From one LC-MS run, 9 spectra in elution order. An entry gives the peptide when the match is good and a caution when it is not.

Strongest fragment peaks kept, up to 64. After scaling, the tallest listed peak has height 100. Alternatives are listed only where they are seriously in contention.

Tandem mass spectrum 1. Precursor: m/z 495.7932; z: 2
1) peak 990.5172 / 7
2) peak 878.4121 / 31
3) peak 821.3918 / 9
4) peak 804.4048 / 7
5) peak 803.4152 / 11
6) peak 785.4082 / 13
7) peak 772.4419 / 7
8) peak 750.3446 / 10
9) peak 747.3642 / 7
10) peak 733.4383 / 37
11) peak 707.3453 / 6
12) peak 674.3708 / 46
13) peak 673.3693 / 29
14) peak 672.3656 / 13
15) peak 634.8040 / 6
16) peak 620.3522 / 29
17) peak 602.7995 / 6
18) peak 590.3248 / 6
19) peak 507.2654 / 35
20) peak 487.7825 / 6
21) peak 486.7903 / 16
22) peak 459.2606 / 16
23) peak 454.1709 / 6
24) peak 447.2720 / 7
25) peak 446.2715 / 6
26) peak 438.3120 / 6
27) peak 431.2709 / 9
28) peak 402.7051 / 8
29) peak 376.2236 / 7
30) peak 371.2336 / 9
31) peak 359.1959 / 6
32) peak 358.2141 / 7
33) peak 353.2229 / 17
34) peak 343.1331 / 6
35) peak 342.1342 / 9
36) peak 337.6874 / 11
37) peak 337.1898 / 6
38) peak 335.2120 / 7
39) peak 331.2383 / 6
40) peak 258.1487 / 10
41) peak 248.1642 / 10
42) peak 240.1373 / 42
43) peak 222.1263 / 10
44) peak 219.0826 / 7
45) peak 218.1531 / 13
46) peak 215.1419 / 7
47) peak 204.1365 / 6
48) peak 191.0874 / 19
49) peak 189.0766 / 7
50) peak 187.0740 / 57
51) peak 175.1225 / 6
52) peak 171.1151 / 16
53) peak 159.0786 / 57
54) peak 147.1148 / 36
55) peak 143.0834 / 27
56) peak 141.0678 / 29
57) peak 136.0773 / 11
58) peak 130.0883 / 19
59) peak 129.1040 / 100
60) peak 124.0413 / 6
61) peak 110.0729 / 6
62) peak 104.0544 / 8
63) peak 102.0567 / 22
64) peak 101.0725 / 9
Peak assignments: 147.1148: y_1, 248.1642: y_2, 376.2236: y_3, 507.2654: y_4, 620.3522: y_5, 733.4383: y_6, 431.2709: y_7++, 258.1487: b_2, 371.2336: b_3, 129.1040: y_1-H2O, 130.0883: y_1-NH3, 358.2141: y_3-H2O, 359.1959: y_3-NH3, 240.1373: b_2-H2O, 353.2229: b_3-H2O, 102.0567: a_1, 486.7903: parent-H2O++, 101.0725: immonium Q, 104.0544: immonium M
Match: EKLIMQTK, 99%
PTMs: none | Theoretical neutral mass: 989.5580 Da

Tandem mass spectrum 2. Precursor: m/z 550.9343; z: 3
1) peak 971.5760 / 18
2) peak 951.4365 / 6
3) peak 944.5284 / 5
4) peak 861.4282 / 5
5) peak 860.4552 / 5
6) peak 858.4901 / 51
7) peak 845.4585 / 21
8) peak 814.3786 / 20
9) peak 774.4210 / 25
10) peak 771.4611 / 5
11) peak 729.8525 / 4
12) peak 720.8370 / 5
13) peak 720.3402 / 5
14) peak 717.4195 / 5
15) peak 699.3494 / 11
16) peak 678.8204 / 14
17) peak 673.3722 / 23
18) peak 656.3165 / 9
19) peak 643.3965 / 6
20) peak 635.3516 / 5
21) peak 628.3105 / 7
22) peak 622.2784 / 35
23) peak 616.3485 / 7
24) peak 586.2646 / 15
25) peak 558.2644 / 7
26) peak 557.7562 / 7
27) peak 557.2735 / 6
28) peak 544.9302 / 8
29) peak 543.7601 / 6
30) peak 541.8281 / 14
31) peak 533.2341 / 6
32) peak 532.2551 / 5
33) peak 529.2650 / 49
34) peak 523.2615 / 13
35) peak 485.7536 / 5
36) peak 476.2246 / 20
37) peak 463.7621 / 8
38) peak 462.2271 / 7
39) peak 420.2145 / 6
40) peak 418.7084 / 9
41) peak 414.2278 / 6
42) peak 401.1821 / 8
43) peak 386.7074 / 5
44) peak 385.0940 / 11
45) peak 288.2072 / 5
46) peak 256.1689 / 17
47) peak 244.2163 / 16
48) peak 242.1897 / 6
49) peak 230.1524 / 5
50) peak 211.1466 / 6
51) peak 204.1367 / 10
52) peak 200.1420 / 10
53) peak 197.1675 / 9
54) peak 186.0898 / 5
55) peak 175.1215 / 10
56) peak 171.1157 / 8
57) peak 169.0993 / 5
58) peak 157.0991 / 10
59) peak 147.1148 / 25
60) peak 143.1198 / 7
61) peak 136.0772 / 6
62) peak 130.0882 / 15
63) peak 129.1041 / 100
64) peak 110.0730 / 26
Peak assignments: nothing assigned
Match: unknown

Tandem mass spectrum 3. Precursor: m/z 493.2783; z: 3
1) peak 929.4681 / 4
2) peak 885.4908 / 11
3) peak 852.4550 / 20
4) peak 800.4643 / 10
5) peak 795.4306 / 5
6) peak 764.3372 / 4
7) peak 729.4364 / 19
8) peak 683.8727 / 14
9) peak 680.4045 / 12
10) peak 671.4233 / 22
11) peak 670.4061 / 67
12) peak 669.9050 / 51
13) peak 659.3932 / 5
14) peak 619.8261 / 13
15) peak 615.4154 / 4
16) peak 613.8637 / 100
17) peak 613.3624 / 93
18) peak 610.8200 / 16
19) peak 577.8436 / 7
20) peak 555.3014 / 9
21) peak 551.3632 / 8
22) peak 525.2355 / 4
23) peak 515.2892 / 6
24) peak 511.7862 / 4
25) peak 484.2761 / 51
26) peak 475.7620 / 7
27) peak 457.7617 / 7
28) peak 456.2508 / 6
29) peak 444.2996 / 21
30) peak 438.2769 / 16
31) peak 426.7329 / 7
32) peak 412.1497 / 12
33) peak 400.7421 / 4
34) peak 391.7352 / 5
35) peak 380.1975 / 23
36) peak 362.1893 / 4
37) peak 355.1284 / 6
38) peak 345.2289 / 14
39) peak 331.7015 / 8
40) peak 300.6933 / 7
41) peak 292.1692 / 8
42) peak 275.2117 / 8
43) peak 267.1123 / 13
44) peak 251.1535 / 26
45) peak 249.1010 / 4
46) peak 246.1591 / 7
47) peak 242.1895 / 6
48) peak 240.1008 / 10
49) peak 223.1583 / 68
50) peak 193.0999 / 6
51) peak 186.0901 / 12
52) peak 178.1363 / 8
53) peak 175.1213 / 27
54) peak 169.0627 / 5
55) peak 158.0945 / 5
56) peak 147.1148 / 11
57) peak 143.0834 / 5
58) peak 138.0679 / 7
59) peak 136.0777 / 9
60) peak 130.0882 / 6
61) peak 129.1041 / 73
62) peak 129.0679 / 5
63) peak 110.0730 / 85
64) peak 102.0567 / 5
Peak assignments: nothing assigned
Match: no peptide assigned

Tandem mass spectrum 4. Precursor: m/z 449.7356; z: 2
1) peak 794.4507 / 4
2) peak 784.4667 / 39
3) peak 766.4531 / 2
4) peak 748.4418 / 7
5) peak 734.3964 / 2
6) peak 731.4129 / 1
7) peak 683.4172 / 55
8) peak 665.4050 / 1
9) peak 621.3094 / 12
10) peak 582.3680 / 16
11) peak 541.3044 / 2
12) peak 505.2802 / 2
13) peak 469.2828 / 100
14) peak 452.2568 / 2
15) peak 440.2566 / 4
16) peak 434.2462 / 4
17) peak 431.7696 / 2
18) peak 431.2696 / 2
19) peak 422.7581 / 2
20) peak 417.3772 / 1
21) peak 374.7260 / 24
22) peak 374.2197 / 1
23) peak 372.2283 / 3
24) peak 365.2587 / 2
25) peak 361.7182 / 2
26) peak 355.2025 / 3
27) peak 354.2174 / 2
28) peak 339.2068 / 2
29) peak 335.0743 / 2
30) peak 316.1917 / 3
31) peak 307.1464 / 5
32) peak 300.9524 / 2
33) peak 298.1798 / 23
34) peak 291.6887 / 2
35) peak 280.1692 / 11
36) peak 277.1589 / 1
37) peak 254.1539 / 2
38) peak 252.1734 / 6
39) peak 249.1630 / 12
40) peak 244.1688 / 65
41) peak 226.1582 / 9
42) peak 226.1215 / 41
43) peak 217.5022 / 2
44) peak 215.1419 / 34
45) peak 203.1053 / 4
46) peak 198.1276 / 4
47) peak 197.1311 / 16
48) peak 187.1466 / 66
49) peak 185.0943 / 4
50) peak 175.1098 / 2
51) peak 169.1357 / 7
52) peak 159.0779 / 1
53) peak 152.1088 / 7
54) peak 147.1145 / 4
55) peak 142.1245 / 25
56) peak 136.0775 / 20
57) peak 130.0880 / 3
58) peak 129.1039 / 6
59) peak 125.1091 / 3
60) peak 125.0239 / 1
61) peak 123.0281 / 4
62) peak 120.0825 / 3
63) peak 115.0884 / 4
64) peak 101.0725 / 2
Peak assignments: nothing assigned
Match: none found

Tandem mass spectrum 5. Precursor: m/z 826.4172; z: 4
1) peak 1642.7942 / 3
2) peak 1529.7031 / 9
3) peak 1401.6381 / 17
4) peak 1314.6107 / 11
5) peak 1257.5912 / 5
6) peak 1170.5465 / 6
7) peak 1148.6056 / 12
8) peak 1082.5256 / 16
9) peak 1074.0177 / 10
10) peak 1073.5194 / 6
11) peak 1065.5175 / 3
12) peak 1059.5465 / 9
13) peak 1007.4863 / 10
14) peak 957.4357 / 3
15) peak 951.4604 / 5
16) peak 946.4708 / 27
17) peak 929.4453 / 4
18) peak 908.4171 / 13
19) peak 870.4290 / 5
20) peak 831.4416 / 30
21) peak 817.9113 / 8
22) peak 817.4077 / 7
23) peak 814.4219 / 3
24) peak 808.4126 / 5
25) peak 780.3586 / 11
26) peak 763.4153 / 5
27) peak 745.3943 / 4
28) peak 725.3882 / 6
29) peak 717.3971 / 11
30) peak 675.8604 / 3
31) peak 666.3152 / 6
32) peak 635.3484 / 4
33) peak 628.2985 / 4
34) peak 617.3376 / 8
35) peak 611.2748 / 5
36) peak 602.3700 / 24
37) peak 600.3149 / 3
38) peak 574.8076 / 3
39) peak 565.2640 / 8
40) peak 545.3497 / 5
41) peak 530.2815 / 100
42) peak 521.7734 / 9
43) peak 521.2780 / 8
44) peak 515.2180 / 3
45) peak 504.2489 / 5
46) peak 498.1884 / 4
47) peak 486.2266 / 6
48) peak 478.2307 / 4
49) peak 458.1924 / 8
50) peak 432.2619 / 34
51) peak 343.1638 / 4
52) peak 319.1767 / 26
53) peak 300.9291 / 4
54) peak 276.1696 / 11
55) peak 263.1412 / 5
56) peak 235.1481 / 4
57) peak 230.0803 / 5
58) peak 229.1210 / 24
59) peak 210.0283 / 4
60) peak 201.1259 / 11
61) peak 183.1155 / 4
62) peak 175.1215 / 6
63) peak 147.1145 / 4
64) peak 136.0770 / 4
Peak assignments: nothing assigned
Match: no confident match

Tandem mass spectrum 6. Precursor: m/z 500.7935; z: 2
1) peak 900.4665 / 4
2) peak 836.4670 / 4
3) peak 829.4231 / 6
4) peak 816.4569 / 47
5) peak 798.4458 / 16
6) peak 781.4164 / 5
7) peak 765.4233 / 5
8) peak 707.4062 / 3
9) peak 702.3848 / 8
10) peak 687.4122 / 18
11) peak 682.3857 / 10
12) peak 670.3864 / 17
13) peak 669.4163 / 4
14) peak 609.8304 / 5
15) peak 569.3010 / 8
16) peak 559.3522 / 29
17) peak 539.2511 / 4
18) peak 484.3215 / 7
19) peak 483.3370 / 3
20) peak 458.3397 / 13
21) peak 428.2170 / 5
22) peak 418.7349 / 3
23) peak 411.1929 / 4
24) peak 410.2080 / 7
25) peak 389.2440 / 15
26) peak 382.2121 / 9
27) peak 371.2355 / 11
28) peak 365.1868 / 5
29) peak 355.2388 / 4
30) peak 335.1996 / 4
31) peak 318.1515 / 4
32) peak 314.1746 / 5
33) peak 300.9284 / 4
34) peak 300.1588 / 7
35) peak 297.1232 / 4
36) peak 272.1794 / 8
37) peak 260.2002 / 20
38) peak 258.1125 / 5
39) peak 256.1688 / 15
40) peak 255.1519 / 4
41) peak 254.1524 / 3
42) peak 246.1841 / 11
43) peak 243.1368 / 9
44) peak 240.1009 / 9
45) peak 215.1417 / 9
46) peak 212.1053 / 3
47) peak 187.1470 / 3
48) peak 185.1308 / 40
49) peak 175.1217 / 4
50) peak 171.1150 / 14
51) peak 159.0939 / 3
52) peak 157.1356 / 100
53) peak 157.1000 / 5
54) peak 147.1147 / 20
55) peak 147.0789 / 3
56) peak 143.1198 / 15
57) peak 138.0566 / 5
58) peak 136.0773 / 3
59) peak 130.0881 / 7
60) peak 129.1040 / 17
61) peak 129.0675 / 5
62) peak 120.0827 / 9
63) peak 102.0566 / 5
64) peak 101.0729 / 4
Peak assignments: 147.1147: y_1, 260.2002: y_2, 389.2440: y_3, 559.3522: y_5, 687.4122: y_6, 816.4569: y_7, 185.1308: b_2, 314.1746: b_3, 129.1040: y_1-H2O, 130.0881: y_1-NH3, 371.2355: y_3-H2O, 484.3215: y_4-H2O, 670.3864: y_6-NH3, 798.4458: y_7-H2O, 836.4670: b_8-H2O, 157.1356: a_2, 215.1417: internal LE-CO, 240.1009: internal EQ-H2O, 243.1368: internal LE, 258.1125: internal EQ, 300.1588: internal GIE, 428.2170: internal LEQG, 101.0729: immonium Q, 102.0566: immonium E
Match: ALEQGIELK, 90%
PTMs: none | Theoretical neutral mass: 999.5601 Da
Likely interfering peptide: VAM(ox)LSFSTK/2 at m/z 500.27, with 171.1150: b_2, 318.1515: b_3, 335.1996: y_3, 569.3010: y_5, 682.3857: y_6, 829.4231: y_7, 900.4665: y_8

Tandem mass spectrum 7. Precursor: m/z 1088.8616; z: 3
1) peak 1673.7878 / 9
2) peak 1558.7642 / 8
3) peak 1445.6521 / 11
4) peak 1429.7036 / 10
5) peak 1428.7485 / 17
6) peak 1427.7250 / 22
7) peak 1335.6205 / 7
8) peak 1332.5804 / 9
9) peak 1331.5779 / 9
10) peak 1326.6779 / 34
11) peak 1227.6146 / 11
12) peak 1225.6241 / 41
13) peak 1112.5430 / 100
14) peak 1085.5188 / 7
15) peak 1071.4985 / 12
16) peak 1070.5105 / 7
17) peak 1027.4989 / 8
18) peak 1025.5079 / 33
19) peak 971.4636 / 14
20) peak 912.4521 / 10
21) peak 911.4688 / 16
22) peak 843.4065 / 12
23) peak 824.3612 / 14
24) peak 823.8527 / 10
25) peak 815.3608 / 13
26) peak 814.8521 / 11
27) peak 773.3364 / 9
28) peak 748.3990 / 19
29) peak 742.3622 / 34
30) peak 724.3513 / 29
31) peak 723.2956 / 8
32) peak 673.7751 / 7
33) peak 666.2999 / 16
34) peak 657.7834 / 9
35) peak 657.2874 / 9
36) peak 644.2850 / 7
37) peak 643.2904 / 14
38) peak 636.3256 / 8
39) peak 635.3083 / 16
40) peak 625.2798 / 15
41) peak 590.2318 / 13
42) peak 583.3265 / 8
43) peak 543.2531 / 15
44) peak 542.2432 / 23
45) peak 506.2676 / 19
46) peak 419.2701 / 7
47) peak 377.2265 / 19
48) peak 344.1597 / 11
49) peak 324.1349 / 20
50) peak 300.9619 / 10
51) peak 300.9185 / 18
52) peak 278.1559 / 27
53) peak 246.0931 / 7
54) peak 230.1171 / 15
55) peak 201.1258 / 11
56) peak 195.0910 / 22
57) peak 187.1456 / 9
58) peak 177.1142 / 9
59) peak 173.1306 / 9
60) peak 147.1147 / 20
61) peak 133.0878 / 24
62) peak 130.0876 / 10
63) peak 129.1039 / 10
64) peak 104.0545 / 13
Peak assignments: nothing assigned
Match: no peptide assigned

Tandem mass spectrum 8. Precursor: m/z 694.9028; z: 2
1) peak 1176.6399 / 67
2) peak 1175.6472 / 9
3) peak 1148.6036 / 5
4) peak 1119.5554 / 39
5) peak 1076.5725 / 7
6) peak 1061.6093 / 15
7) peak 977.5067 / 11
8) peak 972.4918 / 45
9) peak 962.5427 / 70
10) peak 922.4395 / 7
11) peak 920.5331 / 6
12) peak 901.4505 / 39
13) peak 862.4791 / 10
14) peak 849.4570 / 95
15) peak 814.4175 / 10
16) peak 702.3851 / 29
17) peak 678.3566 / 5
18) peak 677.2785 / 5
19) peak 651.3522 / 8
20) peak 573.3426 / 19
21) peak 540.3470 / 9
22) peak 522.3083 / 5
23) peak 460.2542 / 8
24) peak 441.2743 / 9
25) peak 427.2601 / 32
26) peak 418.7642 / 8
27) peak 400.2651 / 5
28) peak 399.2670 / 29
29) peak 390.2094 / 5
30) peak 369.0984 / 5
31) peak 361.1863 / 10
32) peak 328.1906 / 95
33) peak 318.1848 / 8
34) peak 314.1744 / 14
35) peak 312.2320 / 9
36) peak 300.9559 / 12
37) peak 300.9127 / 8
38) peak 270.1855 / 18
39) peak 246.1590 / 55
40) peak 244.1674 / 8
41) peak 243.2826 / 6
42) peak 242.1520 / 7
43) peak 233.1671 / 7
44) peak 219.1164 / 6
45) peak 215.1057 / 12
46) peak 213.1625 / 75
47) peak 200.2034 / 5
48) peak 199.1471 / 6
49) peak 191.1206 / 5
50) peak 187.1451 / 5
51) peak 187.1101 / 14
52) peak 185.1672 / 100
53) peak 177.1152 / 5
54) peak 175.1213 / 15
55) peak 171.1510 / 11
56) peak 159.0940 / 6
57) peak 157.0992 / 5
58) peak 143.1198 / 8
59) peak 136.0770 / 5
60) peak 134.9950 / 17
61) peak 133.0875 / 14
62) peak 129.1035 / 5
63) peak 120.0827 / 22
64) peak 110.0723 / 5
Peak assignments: 175.1213: y_1, 246.1590: y_2, 361.1863: y_3, 460.2542: y_4, 573.3426: y_5, 702.3851: y_6, 849.4570: y_7, 962.5427: y_8, 1061.6093: y_9, 1176.6399: y_10, 213.1625: b_2, 328.1906: b_3, 427.2601: b_4, 540.3470: b_5, 522.3083: y_9-H2O++, 185.1672: a_2, 399.2670: a_4, 187.1101: internal VD-CO, 215.1057: internal VD, 314.1744: internal VDV, 390.2094: internal IFE, 120.0827: immonium F
Match: LVDVIFELVDAR, 99%
PTMs: none | Theoretical neutral mass: 1387.7711 Da
Likely interfering peptide: VGIFASYESFLR/2 at m/z 694.87, with 157.0992: b_2, 270.1855: b_3, 651.3522: y_5, 814.4175: y_6, 901.4505: y_7, 972.4918: y_8, 1119.5554: y_9

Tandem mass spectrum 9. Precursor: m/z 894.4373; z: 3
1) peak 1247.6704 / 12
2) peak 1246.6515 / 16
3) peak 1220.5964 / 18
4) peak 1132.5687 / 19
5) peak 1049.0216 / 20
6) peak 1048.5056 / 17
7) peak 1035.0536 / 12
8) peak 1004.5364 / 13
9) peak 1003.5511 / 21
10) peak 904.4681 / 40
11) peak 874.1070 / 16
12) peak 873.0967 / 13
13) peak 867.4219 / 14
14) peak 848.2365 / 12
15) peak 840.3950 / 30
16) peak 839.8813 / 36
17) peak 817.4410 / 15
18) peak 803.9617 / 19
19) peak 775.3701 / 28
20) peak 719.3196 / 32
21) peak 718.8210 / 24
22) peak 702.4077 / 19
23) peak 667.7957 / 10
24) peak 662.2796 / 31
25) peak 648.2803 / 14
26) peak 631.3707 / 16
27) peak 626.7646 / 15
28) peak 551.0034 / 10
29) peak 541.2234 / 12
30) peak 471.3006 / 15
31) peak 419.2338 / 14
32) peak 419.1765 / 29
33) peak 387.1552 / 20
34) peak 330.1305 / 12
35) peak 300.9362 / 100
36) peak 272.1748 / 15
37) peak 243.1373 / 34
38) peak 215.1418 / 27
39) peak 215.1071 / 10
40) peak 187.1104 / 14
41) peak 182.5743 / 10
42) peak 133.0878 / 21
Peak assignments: nothing assigned
Match: unknown

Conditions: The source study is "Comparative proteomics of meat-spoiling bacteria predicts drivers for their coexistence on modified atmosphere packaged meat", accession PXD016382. Conditions of this sample: material: bacterial cells; medium: meat simulation medium; time: exponential growth phase. Protein digestion was performed with trypsin. Instrument: Q Exactive HF-X; fragmentation: HCD.